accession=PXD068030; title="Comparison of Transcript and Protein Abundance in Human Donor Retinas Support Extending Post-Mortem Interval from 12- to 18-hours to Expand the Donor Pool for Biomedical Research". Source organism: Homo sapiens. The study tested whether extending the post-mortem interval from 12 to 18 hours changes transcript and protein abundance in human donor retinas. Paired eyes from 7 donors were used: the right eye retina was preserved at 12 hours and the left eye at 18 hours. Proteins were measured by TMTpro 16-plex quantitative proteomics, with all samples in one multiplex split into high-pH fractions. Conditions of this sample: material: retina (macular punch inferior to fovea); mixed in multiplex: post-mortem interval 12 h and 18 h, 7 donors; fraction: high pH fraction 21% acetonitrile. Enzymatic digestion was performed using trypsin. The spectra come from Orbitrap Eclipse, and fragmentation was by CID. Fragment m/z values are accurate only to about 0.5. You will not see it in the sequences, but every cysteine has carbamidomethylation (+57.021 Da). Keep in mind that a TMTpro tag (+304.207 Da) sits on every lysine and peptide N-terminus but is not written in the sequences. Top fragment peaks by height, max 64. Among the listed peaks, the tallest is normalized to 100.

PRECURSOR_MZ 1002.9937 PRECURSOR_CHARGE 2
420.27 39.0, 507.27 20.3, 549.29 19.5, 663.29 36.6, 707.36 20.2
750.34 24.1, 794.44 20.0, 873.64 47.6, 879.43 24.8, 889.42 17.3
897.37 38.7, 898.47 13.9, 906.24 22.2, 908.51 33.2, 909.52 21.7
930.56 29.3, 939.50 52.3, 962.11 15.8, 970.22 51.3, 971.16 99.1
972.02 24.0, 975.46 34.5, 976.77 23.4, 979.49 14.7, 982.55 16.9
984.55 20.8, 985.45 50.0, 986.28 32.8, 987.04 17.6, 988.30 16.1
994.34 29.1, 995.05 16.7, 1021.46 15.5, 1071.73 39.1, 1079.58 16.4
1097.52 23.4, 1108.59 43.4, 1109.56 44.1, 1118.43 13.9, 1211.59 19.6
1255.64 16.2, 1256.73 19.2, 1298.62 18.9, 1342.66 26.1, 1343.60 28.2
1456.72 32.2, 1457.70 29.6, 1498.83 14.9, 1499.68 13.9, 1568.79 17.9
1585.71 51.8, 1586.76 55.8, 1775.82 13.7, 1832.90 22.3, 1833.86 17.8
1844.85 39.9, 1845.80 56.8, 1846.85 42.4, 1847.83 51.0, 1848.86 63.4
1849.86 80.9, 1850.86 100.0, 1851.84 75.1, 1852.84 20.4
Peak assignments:
| m/z | ion |
|---|---|
| 507.27 | y5 |
| 707.36 | y7 |
| 794.44 | y8 |
| 908.51 | y9 |
| 1021.46 | y10 |
| 1108.59 | y11 |
| 1255.64 | y12 |
| 1342.66 | y13 |
| 1456.72 | y14 |
| 1585.71 | y15 |
| 549.29 | b2 |
| 663.29 | b3 |
| 750.34 | b4 |
| 897.37 | b5 |
| 984.55 | b6 |
| 1097.52 | b7 |
| 1211.59 | b8 |
| 1298.62 | b9 |
| 1498.83 | b11 |
| 879.43 | b5-18 |
| 1079.58 | b7-18 |
| 1568.79 | b12-17 |
| 420.27 | y4 or b1 |
| 994.34 | prec-18^2 |
| 898.47 | b5 isotope |
| 909.52 | y9 isotope |
| 1457.70 | y14 isotope |
| 1499.68 | b11 isotope |
| 1586.76 | y15 isotope |
Best match: DENSFSLNSSISSSAR
How sure: 0.99
Formula: C76[13C]7H134N22[15N]2O33 | Monoisotopic mass: 2003.9721 Da | Precursor mass error: +0.4 ppm | Source protein: Microtubule-associated protein 2 (MAP2, P11137) | Neutral mass: 2003.973 Da | Order not fixed by the main ion series: S10-I11, S12-R16